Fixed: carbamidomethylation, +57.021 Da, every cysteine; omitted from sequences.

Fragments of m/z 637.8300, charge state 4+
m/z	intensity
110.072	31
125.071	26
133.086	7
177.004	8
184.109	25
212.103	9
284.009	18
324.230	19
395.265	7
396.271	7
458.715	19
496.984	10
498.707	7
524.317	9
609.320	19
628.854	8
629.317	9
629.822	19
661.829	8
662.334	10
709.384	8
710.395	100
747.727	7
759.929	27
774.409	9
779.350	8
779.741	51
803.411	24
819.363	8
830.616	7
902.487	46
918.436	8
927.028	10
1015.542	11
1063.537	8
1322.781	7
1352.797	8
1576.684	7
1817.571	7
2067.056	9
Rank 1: NPPDDTGPVHVPLGHIVANEKWR, 60%
Labelled peaks: 710.395 is y12^2; 779.741 is y21^3; 902.487 is y7; 110.072 is H immonium; 759.929 is y13^2; 184.109 is a2; 803.411 is y6; 609.320 is y22^4; 662.334 is b13-17^2 isotope; 212.103 is b2; 661.829 is b13-17^2

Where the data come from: organism=Homo sapiens. Digestion: trypsin. The fragmentation method was HCD.